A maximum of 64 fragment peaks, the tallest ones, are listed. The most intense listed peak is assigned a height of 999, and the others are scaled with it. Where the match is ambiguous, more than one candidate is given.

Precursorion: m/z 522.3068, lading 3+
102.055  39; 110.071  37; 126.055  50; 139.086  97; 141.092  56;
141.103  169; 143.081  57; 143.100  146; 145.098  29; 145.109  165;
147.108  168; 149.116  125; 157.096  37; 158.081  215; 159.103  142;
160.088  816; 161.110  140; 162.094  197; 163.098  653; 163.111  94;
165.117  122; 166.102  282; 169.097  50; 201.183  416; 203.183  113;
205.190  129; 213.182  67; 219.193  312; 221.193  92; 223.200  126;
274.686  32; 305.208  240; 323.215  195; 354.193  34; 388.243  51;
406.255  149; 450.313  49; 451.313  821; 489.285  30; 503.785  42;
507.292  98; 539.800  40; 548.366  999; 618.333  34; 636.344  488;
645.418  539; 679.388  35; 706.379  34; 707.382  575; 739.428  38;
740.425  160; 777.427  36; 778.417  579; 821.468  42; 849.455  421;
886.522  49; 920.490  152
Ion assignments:
102.055,E immonium
143.081,AA internal
169.097,AP internal
274.686,y2++
305.208,whole tag
323.215,y3++
406.255,b1
451.313,y1
548.366,y2
618.333,b3-H2O
636.344,b3
645.418,y3
679.388,a4
707.382,b4
778.417,b5
849.455,b6
920.490,b7
Proposed sequence: (itraq8)-TTEAAAAPPK(itraq8), probability 99%
Explained intensity: 49%
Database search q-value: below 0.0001
Protein: Brain abundant membrane attached signal protein 1 (A0A3Q1H150)
Position in protein: 166-175
Organism: Acanthochromis polyacanthus
Measured neutral mass: 1563.899 Da
Order not shown by the fragments: T2-E3

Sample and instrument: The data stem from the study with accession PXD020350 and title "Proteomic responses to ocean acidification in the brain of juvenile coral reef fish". The sample is from Acanthochromis polyacanthus. The sample: material: whole brain; time: juvenile, 5 weeks old; extract: protein, tryptic peptides, SCX fractionated; mixed channels: control and elevated CO2 (short-term, long-term, inter-generational) for sensitive and tolerant parental phenotypes. The protein sample was treated with trypsin for digestion. The mass spectrometer was Q Exactive HF.